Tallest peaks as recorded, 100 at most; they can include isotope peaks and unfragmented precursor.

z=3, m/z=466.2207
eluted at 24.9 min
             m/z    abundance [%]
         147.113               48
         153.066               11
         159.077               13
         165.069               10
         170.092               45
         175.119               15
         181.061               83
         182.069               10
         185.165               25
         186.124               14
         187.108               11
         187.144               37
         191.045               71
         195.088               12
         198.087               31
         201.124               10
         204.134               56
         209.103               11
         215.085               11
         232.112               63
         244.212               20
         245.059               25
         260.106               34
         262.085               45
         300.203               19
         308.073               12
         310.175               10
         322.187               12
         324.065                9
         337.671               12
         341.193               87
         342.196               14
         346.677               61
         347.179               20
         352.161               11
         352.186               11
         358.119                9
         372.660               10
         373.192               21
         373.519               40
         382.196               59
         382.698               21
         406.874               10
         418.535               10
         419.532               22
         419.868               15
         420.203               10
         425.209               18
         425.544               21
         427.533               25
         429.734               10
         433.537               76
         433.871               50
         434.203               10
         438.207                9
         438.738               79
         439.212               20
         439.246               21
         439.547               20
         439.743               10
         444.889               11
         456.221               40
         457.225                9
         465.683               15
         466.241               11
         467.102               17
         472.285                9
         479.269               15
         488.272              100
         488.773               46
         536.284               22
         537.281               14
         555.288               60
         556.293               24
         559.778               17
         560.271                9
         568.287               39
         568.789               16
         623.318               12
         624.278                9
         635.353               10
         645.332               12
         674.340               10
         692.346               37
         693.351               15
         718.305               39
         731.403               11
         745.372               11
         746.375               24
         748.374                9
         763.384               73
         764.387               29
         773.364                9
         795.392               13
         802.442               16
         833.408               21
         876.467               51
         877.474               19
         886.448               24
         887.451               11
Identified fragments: y1+ (147.113), y2-H2O+ (186.124), y2-NH3+ (187.108), int(HG) (195.088), b2-CH4SO+ (198.087), y2+ (204.134), int(AH) (209.103), int(C(cam)V-CO) (232.112), b2-NH3+ (245.059), int(C(cam)V) (260.106), b2+ (262.085), int(M(ox)C(cam)) (308.073), int(IAH) (322.187), y6-H2O++ (337.671), y3+ (341.193), y3+ M+1 (342.196), y6++ (346.677), y6++ M+1 (347.179), int(HVD) (352.161), b3-CH4SO+ (358.119), y7-H2O++ (373.192), y7++ (382.196), y7++ M+1 (382.698), y8-H2O++ (429.734), y4-H2O+ (438.207), y8++ (438.738), precursor-CH4SO+++ (444.889), y4+ (456.221), y4+ M+1 (457.225), y9-H2O++ (479.269), y9++ (488.272), y9++ M+1 (488.773), y5-H2O+ (537.281), y5+ (555.288), y5+ M+1 (556.293), y10-NH3++ (559.778), y10++ (568.287), y10++ M+1 (568.789), y6-H2O+ (674.340), y6+ (692.346), y6+ M+1 (693.351), y7-H2O+ (745.372), y7+ (763.384), y7+ M+1 (764.387), y8+ (876.467), y8+ M+1 (877.474)
Candidate: NM(ox)C(cam)VIAHVDHGK [confident]
Chemical formula: C57H93N19O18S2
Error: +1.1 ppm
Share of listed intensity explained: 56%
Backbone bonds with an ion: 10 of 11
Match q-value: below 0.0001
Observed mass: 1395.640 Da

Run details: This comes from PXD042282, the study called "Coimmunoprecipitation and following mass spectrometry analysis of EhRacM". Origin (species): Entamoeba histolytica HM-1:IMSS. Proteins were cut into peptides with trypsin. Run on Orbitrap Fusion Lumos.